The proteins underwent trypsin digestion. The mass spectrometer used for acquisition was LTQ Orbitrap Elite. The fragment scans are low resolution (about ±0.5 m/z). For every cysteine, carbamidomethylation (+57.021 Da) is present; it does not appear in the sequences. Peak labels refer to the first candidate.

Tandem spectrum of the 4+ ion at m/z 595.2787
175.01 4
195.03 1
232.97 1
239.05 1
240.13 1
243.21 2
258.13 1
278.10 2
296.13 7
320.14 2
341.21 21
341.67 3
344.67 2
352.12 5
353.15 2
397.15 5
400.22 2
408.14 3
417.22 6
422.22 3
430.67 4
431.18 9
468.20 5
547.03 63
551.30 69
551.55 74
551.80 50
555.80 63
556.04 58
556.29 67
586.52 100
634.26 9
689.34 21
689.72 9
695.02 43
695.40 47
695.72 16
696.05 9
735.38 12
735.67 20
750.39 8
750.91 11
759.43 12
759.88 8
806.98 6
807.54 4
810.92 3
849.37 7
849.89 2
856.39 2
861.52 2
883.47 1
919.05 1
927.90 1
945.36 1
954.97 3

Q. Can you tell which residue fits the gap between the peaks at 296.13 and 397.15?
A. A residue mass of 101.05, that of threonine (T), matches the observed gap of 101.02.

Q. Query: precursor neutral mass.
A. 2377.086 Da, where the mass equals 4 times (m/z − 1.00728).

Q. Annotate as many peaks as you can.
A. 175.01 (y_1 +R); 556.29 (y_9 2+); 759.43 (y_12 2+ +CMD); 695.40 (y_18 3+); 296.13 (b_3 +TGH); 397.15 (b_4 +T); 861.52 (b_9); 431.18 (b_9 2+); 634.26 (b_12 2+ +CMD); 849.37 (b_16 2+); 750.39 (y_12-H2O 2+); 341.21 (y_5 2+ or b_10 3+); 735.38 (b_14 2+ or b_20 3+)

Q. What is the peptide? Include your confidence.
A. TGHTQAAGHCMDTTIDRHGRR (99%)

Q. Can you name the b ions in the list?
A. b3, b4, b9, b12 and b16.